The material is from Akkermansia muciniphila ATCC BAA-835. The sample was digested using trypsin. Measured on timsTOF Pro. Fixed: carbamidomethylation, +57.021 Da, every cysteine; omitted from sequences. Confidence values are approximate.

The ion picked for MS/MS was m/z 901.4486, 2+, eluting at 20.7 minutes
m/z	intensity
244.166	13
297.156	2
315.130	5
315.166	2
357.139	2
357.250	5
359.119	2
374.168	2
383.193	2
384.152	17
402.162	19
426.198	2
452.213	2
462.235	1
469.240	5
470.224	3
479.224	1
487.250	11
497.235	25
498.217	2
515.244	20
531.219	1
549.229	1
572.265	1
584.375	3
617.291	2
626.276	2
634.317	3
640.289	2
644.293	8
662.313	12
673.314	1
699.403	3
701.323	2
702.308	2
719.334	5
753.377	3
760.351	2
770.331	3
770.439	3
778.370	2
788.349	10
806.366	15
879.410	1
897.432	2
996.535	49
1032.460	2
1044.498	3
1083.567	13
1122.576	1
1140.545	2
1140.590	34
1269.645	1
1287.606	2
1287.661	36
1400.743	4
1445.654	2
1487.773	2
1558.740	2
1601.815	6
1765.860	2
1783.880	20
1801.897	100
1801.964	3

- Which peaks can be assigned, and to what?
  y(2) 244.166
int NSI-H2O 297.156
b(3) 315.130
int NSI 315.166
y(3) 357.250
a(4) 374.168
b(4)-H2O 384.152
b(4) 402.162
int NSIF 462.235
a(5) 487.250
b(5)-H2O 497.235
b(5)-NH3 498.217
b(5) 515.244
y(5) 584.375
a(6) 634.317
int PEADNL 640.289
b(6) 662.313
y(6) 699.403
b(7)-H2O 701.323
b(7)-NH3 702.308
b(7) 719.334
y(7) 770.439
a(8) 778.370
b(8)-H2O 788.349
b(8) 806.366
y(9) 996.535
b(10) 1032.460
y(10) 1083.567
y(11)-H2O 1122.576
y(11) 1140.590
y(12)-H2O 1269.645
y(12) 1287.661
y(13) 1400.743
b(14) 1445.654
y(14) 1487.773
b(15) 1558.740
y(15) 1601.815
precursor 1801.897

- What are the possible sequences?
  AENSIFGSPEADNLLPK
Estimated confidence: 99%

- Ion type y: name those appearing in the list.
  y2, y3, y5, y6, y7, y9, y10, y11, y12, y13, y14 and y15.

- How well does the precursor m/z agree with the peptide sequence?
  That is an error of -3.7 ppm, since the calculated m/z is 901.4520.

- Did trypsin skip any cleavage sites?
  Missed cleavages: none.